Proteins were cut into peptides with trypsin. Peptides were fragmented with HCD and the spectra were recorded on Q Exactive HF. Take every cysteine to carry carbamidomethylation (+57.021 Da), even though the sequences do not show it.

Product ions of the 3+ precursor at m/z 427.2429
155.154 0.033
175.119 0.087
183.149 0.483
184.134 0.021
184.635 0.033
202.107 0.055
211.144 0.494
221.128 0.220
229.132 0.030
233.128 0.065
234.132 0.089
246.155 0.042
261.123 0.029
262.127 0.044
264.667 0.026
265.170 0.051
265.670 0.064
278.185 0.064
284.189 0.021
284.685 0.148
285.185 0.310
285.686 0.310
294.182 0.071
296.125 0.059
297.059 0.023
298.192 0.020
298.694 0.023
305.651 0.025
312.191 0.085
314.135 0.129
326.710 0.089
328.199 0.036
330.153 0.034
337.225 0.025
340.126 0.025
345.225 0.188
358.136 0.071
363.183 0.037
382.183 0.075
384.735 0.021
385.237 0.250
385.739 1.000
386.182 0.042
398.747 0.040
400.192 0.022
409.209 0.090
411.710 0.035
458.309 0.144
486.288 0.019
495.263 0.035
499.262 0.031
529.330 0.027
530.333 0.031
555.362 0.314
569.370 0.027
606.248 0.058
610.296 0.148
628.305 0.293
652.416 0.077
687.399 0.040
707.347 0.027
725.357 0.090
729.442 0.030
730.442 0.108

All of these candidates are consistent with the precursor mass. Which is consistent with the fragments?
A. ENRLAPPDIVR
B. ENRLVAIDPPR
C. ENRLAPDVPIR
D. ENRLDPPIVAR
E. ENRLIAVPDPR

Choose D, ENRLDPPIVAR.

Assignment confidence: confident, 99%
Interpreted peaks:
175.119	y1
229.132	y2-NH3
246.155	y2
278.185	y5++
294.182	y8+++
305.651	b5-H2O++
326.710	y6++
328.199	y3-NH3
345.225	y3
363.183	b6++
382.183	b3-H2O
400.192	b3
411.710	b7++
458.309	y4
495.263	b4-H2O
499.262	int(NRLD)
555.362	y5
610.296	b5-H2O
628.305	b5
652.416	y6
707.347	b6-H2O
725.357	b6